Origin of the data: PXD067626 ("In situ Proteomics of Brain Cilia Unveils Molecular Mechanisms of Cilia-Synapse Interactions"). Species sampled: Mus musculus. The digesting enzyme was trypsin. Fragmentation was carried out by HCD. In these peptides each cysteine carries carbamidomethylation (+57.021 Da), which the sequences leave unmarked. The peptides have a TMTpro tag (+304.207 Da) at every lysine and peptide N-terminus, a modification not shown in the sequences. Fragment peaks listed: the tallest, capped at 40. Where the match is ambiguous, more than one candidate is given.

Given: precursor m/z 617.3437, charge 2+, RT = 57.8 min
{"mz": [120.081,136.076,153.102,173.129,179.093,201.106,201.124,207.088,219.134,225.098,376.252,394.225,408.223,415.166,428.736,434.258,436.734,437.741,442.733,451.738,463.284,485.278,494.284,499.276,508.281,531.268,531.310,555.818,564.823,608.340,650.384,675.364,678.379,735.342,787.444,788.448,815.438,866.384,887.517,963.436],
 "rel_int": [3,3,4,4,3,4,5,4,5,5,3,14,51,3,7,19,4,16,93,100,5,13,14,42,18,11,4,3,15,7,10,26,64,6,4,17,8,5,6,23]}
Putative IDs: {"EPFHSILS": "99%"}
Elemental formula: C51[13C]7H89N11[15N]2O16
Precursor mass error: +0.2 ppm
Bonds covered: 7 of 7
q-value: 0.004
From protein: NAD(P)H-hydrate epimerase (Naxe, Q8K4Z3)
Protein positions: 192-199
Species: Mus musculus
Peptide ends: one end was not made by the enzyme
Order not shown by the fragments: none
What each peak is:
  219.134 y2+
  434.258 b1+
  531.310 b2+
  678.379 b3+
  815.438 b4+
  408.223 b4++
  451.738 b5++
  508.281 b6++
  564.823 b7++
  201.124 y2-H2O+
  442.733 b5-H2O++
  499.276 b6-H2O++
  555.818 b7-H2O++
  650.384 a3+
  787.444 a4+
  608.340 p-H2O++
  207.088 internal HS-H2O
  225.098 internal HS
  120.081 immonium F